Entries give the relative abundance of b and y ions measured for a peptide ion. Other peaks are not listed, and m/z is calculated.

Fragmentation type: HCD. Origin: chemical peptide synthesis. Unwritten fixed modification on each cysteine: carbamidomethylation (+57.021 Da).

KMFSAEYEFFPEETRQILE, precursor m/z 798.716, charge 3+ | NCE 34
148.06  0.45 "y1+"
260.14  0.03 "b2+"
261.14  0.45 "y2+"
407.21  0.08 "b3+"
429.20  0.02 "b7++"
493.72  0.03 "b8++"
494.24  0.03 "b4+"
557.79  0.37 "y9++"
565.28  0.07 "b5+"
567.25  0.01 "b9++"
631.32  0.06 "y10++"
658.39  0.07 "y5+"
694.32  0.23 "b6+"
759.44  0.19 "y6+"
857.39  0.14 "b7+"
888.48  0.24 "y7+"
946.93  0.04 "b15++"
986.43  0.43 "b8+"
1010.96  0.11 "b16++"
1017.52  0.20 "y8+"
1067.50  0.05 "b17++"
1068.00  0.07 "y17++"
1114.57  1.00 "y9+"
1124.04  0.01 "b18++"
1133.50  0.33 "b9+"
1261.64  0.06 "y10+"
1280.57  0.10 "b10+"

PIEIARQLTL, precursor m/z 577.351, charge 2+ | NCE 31
132.10  0.14 "y1+"
211.14  0.24 "b2+"
233.15  0.09 "y2+"
340.19  0.13 "b3+"
404.74  0.13 "b7++"
701.43  0.24 "y6+"
814.51  0.24 "y7+"
921.55  0.09 "b8+"
943.56  1.00 "y8+"
1056.64  0.28 "y9+"

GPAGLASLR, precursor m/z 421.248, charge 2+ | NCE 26
155.08  0.49 "b2+"
175.12  0.05 "y1+"
226.12  0.25 "b3+"
283.14  0.10 "b4+"
288.20  0.02 "y2+"
375.24  0.17 "y3+"
392.74  0.31 "y8++"
396.22  0.10 "b5+"
446.27  0.66 "y4+"
467.26  0.03 "b6+"
559.36  0.26 "y5+"
616.38  1.00 "y6+"
687.41  0.99 "y7+"

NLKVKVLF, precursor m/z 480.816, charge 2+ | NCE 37
166.09  1.00 "y1+"
228.13  0.29 "b2+"
279.17  0.48 "y2+"
341.73  0.04 "b6++"
367.25  0.20 "y6++"
378.24  0.04 "y3+"
398.28  0.05 "b7++"
423.79  0.08 "y7++"
455.30  0.43 "b4+"
506.33  0.31 "y4+"
583.39  0.16 "b5+"
605.40  0.34 "y5+"
682.46  0.30 "b6+"
733.50  0.53 "y6+"
795.55  0.05 "b7+"
846.58  0.05 "y7+"

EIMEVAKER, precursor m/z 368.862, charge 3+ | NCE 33
175.12  0.55 "y1+"
216.63  0.04 "y3++"
243.13  0.01 "b2+"
252.15  0.13 "y4++"
301.68  0.20 "y5++"
304.16  0.25 "y2+"
366.21  0.13 "y6++"
431.73  0.22 "y7++"
432.26  0.34 "y3+"
503.29  1.00 "y4+"
602.36  0.80 "y5+"
731.40  0.45 "y6+"
862.45  0.03 "y7+"